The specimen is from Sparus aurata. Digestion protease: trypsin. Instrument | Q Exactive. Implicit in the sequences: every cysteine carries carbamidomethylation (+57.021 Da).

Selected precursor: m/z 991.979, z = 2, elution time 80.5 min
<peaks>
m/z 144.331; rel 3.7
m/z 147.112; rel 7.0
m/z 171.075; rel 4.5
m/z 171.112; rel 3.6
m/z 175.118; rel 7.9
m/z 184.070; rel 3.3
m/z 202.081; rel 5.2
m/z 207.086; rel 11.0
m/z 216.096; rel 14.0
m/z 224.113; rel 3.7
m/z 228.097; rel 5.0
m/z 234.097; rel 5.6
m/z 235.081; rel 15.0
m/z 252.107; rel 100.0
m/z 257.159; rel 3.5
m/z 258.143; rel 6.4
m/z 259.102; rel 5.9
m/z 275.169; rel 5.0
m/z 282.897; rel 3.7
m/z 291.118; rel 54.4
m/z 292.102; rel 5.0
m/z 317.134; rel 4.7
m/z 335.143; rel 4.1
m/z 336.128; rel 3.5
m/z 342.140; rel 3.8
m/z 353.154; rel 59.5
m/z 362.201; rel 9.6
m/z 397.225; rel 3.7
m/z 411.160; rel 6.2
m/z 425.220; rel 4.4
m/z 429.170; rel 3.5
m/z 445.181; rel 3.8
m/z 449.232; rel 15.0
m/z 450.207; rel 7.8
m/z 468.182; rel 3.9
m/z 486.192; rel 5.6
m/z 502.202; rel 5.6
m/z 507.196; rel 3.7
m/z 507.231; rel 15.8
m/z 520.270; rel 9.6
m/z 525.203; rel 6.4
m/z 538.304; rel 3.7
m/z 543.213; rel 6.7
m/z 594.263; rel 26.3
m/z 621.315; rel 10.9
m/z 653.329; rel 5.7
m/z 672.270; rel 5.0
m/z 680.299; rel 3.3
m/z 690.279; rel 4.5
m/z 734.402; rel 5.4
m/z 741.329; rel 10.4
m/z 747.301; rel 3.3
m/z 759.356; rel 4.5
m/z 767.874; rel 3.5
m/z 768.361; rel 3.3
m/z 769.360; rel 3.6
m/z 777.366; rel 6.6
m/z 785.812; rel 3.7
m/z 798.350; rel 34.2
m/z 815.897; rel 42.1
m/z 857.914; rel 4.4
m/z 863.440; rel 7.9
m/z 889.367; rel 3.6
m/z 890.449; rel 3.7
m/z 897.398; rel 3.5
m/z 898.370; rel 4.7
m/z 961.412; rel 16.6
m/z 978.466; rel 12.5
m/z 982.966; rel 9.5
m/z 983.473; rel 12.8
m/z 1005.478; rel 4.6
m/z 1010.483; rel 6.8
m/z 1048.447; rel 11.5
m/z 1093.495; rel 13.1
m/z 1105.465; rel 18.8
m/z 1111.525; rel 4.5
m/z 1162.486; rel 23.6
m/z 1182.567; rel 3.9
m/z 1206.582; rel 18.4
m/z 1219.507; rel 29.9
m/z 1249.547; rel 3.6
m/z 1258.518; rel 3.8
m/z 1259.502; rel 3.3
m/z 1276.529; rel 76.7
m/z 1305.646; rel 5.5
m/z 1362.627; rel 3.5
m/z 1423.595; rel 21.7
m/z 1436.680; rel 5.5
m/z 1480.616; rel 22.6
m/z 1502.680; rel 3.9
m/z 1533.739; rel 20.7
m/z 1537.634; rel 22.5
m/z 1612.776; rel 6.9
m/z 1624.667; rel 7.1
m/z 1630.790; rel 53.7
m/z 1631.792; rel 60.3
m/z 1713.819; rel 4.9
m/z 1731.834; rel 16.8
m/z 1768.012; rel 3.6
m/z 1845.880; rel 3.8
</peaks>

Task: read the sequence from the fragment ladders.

Precursor: m/z 991.979; charge: 2+; neutral mass: 1981.943 Da.

y ladder (C-terminus first), start = water + proton (19.018):
y1 147.112: +128.094 = K
y2 275.169: +128.057 = Q
y3 362.201: +87.032 = S
y4 449.232: +87.031 = S
y5 520.270: +71.038 = A
y6 621.315: +101.045 = T
y7 734.402: +113.087 = L/I
y8 863.440: +129.038 = E
y9 978.466: +115.026 = D
y10 1093.495: +115.029 = D
y11 1206.582: +113.087 = L/I
y12 1305.646: +99.064 = V
y13 1436.680: +131.034 = M
y14 1533.739: +97.059 = P
y15 1630.790: +97.051 = P
y16 1731.834: +101.044 = T
y17 1845.880: +114.046 = N
The gap from the last y ion to the whole peptide (MH+) is 137.07, which corresponds to H

For the b series, read from the N-terminus and start from a proton (1.007):
b2 252.107: +251.100 = maybe H + N; order not shown
b3 353.154: +101.047 = T
b4 450.207: +97.053 = P
b ion 777.366: +327.159 = an unassigned stretch
b ion 890.449: +113.083 = L/I
b ion 1005.478: +115.029 = D
b ion 1249.547: +244.069 = maybe D + E, or M(+15.99) + P; order not shown
b ion 1362.627: +113.080 = L/I

The peptide assignment is HNTPPMVLDDELTASSQK, for which the calculated mass is 1981.942 Da. These steps cannot tell L from I.

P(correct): 0.99
Identified fragments:
* 147.11 = y1
* 216.10 = int(NT)
* 224.11 = a2
* 234.10 = b2-H2O
* 235.08 = b2-NH3
* 252.11 = b2
* 257.16 = y2-H2O
* 258.14 = y2-NH3
* 275.17 = y2
* 335.14 = b3-H2O
* 336.13 = b3-NH3
* 353.15 = b3
* 362.20 = y3
* 425.22 = int(PPMV)
* 449.23 = y4
* 450.21 = b4
* 520.27 = y5
* 538.30 = int(PPMVL)
* 621.32 = y6
* 653.33 = y12++
* 734.40 = y7
* 759.36 = b7-H2O
* 777.37 = b7
* 815.90 = y15++
* 857.91 = y16-NH3++
* 863.44 = y8
* 890.45 = b8
* 978.47 = y9
* 982.97 = parent-H2O++
* 983.47 = parent-H2O++ isotope
* 1005.48 = b9
* 1093.50 = y10
* 1206.58 = y11
* 1249.55 = b11
* 1305.65 = y12
* 1362.63 = b12
* 1436.68 = y13
* 1533.74 = y14
* 1612.78 = y15-H2O
* 1630.79 = y15
* 1631.79 = y15 isotope
* 1713.82 = y16-H2O
* 1731.83 = y16
* 1845.88 = y17